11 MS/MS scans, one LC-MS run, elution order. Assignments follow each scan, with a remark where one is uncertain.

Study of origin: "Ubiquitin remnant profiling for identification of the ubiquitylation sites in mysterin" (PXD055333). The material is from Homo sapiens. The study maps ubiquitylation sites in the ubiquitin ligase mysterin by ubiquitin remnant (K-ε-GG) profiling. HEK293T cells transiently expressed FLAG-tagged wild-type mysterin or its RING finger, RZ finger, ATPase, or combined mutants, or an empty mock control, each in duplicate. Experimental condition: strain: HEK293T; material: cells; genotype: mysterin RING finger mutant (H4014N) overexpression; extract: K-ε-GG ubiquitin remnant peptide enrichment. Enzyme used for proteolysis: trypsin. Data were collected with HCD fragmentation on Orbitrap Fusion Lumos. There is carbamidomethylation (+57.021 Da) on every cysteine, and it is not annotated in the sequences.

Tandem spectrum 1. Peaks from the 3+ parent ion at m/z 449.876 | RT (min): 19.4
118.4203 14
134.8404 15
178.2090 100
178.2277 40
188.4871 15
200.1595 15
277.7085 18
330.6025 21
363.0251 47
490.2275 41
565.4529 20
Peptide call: QK[+114.0429]TQEEGEER (0.60)
Neutral mass: 1346.606 Da
Ion assignments:
118.4203 14 ?
134.8404 15 ?
178.2090 100 ?
178.2277 40 ?
188.4871 15 ?
200.1595 15 ?
277.7085 18 ?
330.6025 21 ?
363.0251 47 ?
490.2275 41 y4
565.4529 20 ?

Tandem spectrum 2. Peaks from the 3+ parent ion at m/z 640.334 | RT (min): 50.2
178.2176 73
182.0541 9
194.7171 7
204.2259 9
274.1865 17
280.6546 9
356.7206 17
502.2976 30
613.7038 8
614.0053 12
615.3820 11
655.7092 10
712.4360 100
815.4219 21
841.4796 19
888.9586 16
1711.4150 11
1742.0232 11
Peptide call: AAFSKDESK[+114.0429]EPIVEVR (0.55); AAFSK[+114.0429]DESKEPIVEVR (0.35)
The doubt is over which residue is modified.
Neutral mass: 1917.980 Da
Ion assignments for the first candidate:
178.2176 73 ?
182.0541 9 ?
194.7171 7 ?
204.2259 9 ?
274.1865 17 y2
280.6546 9 ?
356.7206 17 y6++
502.2976 30 y4
613.7038 8 ?
614.0053 12 ?
615.3820 11 y5
655.7092 10 ?
712.4360 100 y6
815.4219 21 y13++
841.4796 19 y7
888.9586 16 y14++
1711.4150 11 ?
1742.0232 11 ?

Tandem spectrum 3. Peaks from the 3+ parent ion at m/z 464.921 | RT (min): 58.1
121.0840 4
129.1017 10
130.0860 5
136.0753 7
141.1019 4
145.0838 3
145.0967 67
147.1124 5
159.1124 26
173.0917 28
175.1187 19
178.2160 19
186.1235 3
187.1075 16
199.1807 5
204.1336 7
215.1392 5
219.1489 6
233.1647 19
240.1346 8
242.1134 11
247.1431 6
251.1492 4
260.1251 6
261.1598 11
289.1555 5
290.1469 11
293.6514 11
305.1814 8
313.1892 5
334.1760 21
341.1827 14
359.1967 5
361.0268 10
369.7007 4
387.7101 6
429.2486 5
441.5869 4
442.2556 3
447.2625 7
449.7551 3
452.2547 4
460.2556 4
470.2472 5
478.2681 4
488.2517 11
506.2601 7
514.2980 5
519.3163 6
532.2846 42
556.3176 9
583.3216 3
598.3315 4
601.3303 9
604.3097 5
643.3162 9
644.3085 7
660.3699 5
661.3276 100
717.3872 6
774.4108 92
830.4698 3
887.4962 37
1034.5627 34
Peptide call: TASVFLLEK[+114.0429]DR (0.99)
Modified residues: a diglycine remnant of ubiquitin on K9 | Chemical formula: C61H101N17O20 | Share of listed intensity explained: 75% | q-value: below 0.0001 | Neutral mass: 1391.741 Da
Ion assignments:
121.0840 4 ?
129.1017 10 ?
130.0860 5 ?
136.0753 7 ?
141.1019 4 ?
145.0838 3 ?
145.0967 67 a2
147.1124 5 ?
159.1124 26 int(SV-CO)
173.0917 28 b2
175.1187 19 y1
178.2160 19 ?
186.1235 3 ?
187.1075 16 int(SV)
199.1807 5 ?
204.1336 7 ?
215.1392 5 ?
219.1489 6 int(VF-CO)
233.1647 19 int(FL-CO)
240.1346 8 ?
242.1134 11 b3-H2O
247.1431 6 int(VF)
251.1492 4 ?
260.1251 6 b3
261.1598 11 int(FL)
289.1555 5 ?
290.1469 11 y2
293.6514 11 ?
305.1814 8 ?
313.1892 5 ?
334.1760 21 int(SVF)
341.1827 14 b4-H2O
359.1967 5 b4
361.0268 10 ?
369.7007 4 ?
387.7101 6 y5++
429.2486 5 ?
441.5869 4 ?
442.2556 3 ?
447.2625 7 int(SVFL)
449.7551 3 ?
452.2547 4 ?
460.2556 4 ?
470.2472 5 ?
478.2681 4 a5
488.2517 11 b5-H2O
506.2601 7 b5
514.2980 5 ?
519.3163 6 ?
532.2846 42 y3
556.3176 9 ?
583.3216 3 ?
598.3315 4 ?
601.3303 9 b6-H2O
604.3097 5 ?
643.3162 9 y4-H2O
644.3085 7 y4-NH3
660.3699 5 ?
661.3276 100 y4
717.3872 6 ?
774.4108 92 y5
830.4698 3 ?
887.4962 37 y6
1034.5627 34 y7

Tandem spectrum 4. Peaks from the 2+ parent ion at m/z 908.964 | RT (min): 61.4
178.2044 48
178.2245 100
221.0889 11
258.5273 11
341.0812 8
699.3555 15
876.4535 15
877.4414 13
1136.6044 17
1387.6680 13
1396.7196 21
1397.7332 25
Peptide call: GYISPYFINTSK[+114.0429]GQK (0.85); GYISPYFINTSKGQK[+114.0429] (0.05)
The doubt is over which residue is modified.
Modified residues: a diglycine remnant of ubiquitin on K12 | Chemical formula: C83H125N21O25 | Share of listed intensity explained: 30% | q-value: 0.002 | Neutral mass: 1815.913 Da
Ion assignments for the first candidate:
178.2044 48 ?
178.2245 100 ?
221.0889 11 b2
258.5273 11 ?
341.0812 8 ?
699.3555 15 ?
876.4535 15 y7
877.4414 13 ?
1136.6044 17 y9
1387.6680 13 ?
1396.7196 21 y11
1397.7332 25 y11 isotope

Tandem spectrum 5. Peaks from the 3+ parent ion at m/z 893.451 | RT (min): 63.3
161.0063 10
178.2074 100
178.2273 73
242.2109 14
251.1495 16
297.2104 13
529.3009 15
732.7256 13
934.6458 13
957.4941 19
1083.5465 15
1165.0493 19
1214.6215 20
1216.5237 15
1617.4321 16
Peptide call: IHVYGYSMAYGPAQHAISTEK[+114.0429]IK (0.50); IHVYGYSMAYGPAQHAISTEKIK[+114.0429] (0.10)
The doubt is over which residue is modified.
Neutral mass: 2677.331 Da
Ion assignments for the first candidate:
161.0063 10 ?
178.2074 100 ?
178.2273 73 ?
242.2109 14 ?
251.1495 16 b2
297.2104 13 ?
529.3009 15 ?
732.7256 13 ?
934.6458 13 ?
957.4941 19 ?
1083.5465 15 y19++
1165.0493 19 y20++
1214.6215 20 y21++
1216.5237 15 ?
1617.4321 16 ?

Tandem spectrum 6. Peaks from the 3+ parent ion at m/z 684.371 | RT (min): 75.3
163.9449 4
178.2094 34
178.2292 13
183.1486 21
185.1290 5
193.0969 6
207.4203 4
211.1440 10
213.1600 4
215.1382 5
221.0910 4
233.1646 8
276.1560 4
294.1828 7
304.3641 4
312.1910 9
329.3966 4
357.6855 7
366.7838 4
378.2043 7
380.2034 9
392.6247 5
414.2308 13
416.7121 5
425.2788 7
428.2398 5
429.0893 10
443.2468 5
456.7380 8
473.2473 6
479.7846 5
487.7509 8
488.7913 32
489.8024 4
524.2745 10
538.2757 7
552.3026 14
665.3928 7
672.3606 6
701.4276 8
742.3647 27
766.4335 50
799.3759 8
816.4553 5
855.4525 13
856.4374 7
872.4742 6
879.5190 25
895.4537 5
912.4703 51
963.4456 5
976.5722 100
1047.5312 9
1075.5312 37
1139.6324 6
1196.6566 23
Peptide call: K[+114.0429]HSQFIGYPITLYLEK (0.50); K[+114.0429]HSQFLGYPITLYLEK (0.50)
The I/L forms fit the peaks equally well.
Neutral mass: 2050.091 Da
Ion assignments for the first candidate:
163.9449 4 ?
178.2094 34 ?
178.2292 13 ?
183.1486 21 int(PI-CO)
185.1290 5 ?
193.0969 6 int(GY-CO)
207.4203 4 ?
211.1440 10 int(PI)
213.1600 4 ?
215.1382 5 int(IT)
221.0910 4 int(GY)
233.1646 8 ?
276.1560 4 y2
294.1828 7 int(PIT-H2O)
304.3641 4 ?
312.1910 9 int(PIT)
329.3966 4 ?
357.6855 7 ?
366.7838 4 ?
378.2043 7 int(TLY)
380.2034 9 b2
392.6247 5 ?
414.2308 13 ?
416.7121 5 ?
425.2788 7 int(PITL)
428.2398 5 ?
429.0893 10 ?
443.2468 5 ?
456.7380 8 b7++
473.2473 6 ?
479.7846 5 y8-H2O++
487.7509 8 ?
488.7913 32 y8++
489.8024 4 ?
524.2745 10 ?
538.2757 7 b8++
552.3026 14 y4
665.3928 7 y5
672.3606 6 ?
701.4276 8 int(PITLYL)
742.3647 27 b5
766.4335 50 y6
799.3759 8 ?
816.4553 5 ?
855.4525 13 b6
856.4374 7 ?
872.4742 6 ?
879.5190 25 y7
895.4537 5 ?
912.4703 51 b7
963.4456 5 ?
976.5722 100 y8
1047.5312 9 a8
1075.5312 37 b8
1139.6324 6 y9
1196.6566 23 y10

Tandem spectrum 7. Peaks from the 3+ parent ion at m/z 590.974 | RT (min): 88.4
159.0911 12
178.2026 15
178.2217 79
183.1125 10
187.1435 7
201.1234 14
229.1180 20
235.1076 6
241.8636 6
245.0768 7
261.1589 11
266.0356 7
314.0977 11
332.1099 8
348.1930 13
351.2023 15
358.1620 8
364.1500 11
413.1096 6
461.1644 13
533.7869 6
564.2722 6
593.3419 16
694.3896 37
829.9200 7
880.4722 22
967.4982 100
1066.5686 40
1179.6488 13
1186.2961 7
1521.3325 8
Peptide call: LDESFLVSWTK[+114.0429]GFK (0.99)
Modified residues: a diglycine remnant of ubiquitin on K11 | Chemical formula: C83H123N19O24 | Share of listed intensity explained: 68% | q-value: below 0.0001 | Neutral mass: 1769.900 Da
Ion assignments:
159.0911 12 immonium W
178.2026 15 ?
178.2217 79 ?
183.1125 10 ?
187.1435 7 ?
201.1234 14 a2
229.1180 20 b2
235.1076 6 int(SF)
241.8636 6 ?
245.0768 7 int(DE)
261.1589 11 int(FL)
266.0356 7 ?
314.0977 11 int(DES-H2O)
332.1099 8 int(DES)
348.1930 13 int(SFL)
351.2023 15 y3
358.1620 8 b3
364.1500 11 int(ESF)
413.1096 6 ?
461.1644 13 ?
533.7869 6 y8++
564.2722 6 ?
593.3419 16 y4
694.3896 37 y5
829.9200 7 ?
880.4722 22 y6
967.4982 100 y7
1066.5686 40 y8
1179.6488 13 y9
1186.2961 7 ?
1521.3325 8 ?

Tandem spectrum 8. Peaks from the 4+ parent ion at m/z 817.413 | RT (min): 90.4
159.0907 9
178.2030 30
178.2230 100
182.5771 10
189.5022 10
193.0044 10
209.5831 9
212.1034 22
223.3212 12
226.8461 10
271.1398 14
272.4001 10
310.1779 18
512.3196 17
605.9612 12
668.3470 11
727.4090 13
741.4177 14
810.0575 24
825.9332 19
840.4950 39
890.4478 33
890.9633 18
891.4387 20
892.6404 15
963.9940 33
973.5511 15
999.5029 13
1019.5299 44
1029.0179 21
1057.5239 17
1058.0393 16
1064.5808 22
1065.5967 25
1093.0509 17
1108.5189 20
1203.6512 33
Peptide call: LK[+114.0429]GVLTNPNCEFEANYVAIHTLATWYK (0.90)
Modified residues: a diglycine remnant of ubiquitin on K2 | Chemical formula: C149H224N38O43S | Share of listed intensity explained: 36% | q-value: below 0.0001 | Neutral mass: 3265.623 Da
Ion assignments:
159.0907 9 immonium W
178.2030 30 ?
178.2230 100 ?
182.5771 10 ?
189.5022 10 ?
193.0044 10 ?
209.5831 9 ?
212.1034 22 ?
223.3212 12 ?
226.8461 10 ?
271.1398 14 ?
272.4001 10 ?
310.1779 18 y2
512.3196 17 b4
605.9612 12 ?
668.3470 11 y5
727.4090 13 ?
741.4177 14 ?
810.0575 24 ?
825.9332 19 y14++
840.4950 39 b7
890.4478 33 y15++
890.9633 18 ?
891.4387 20 ?
892.6404 15 ?
963.9940 33 y16++
973.5511 15 ?
999.5029 13 ?
1019.5299 44 y8
1029.0179 21 ?
1057.5239 17 ?
1058.0393 16 ?
1064.5808 22 ?
1065.5967 25 ?
1093.0509 17 ?
1108.5189 20 y18++
1203.6512 33 y10

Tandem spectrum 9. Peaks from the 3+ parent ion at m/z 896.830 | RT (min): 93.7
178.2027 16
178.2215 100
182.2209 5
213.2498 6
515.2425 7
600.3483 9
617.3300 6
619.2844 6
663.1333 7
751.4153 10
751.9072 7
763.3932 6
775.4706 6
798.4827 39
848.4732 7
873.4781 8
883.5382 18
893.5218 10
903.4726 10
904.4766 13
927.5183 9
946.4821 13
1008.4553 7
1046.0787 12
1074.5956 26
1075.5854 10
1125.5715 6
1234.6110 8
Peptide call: FPLK[+114.0429]GLLPYDKDLFEPQTALLR (0.90)
Modified residues: a diglycine remnant of ubiquitin on K4 | Chemical formula: C127H198N30O34 | Share of listed intensity explained: 29% | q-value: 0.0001 | Neutral mass: 2687.468 Da
Ion assignments:
178.2027 16 ?
178.2215 100 ?
182.2209 5 ?
213.2498 6 ?
515.2425 7 ?
600.3483 9 b4
617.3300 6 ?
619.2844 6 ?
663.1333 7 ?
751.4153 10 ?
751.9072 7 ?
763.3932 6 ?
775.4706 6 ?
798.4827 39 y7
848.4732 7 ?
873.4781 8 ?
883.5382 18 b7
893.5218 10 ?
903.4726 10 y15++
904.4766 13 ?
927.5183 9 y8
946.4821 13 ?
1008.4553 7 ?
1046.0787 12 ?
1074.5956 26 y9
1075.5854 10 ?
1125.5715 6 ?
1234.6110 8 ?

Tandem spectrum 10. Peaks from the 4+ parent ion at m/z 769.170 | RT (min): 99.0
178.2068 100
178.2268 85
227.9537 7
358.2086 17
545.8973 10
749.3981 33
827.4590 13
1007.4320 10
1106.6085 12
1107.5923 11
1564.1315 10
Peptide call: LPFK[+114.0429]ATTPVIM[+15.9949]VGPGTGVAPFIGFIQER (0.60)
Neutral mass: 3072.651 Da
Ion assignments:
178.2068 100 ?
178.2268 85 ?
227.9537 7 ?
358.2086 17 b3
545.8973 10 ?
749.3981 33 y6
827.4590 13 ?
1007.4320 10 ?
1106.6085 12 y9
1107.5923 11 ?
1564.1315 10 ?

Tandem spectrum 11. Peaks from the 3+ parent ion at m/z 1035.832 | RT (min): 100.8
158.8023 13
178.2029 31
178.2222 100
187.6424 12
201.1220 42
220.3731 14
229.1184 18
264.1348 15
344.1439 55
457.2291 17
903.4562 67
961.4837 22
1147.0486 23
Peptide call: DIDIEDLEELDPDFIM[+15.9949]AK[+114.0429]QVEQLEK (0.45); DIDIEDLEELDPDFIM[+15.9949]AKQVEQLEK[+114.0429] (0.15)
The doubt is over which residue is modified.
Neutral mass: 3104.474 Da
Ion assignments for the first candidate:
158.8023 13 ?
178.2029 31 ?
178.2222 100 ?
187.6424 12 ?
201.1220 42 a2
220.3731 14 ?
229.1184 18 b2
264.1348 15 ?
344.1439 55 b3
457.2291 17 b4
903.4562 67 y14++
961.4837 22 ?
1147.0486 23 ?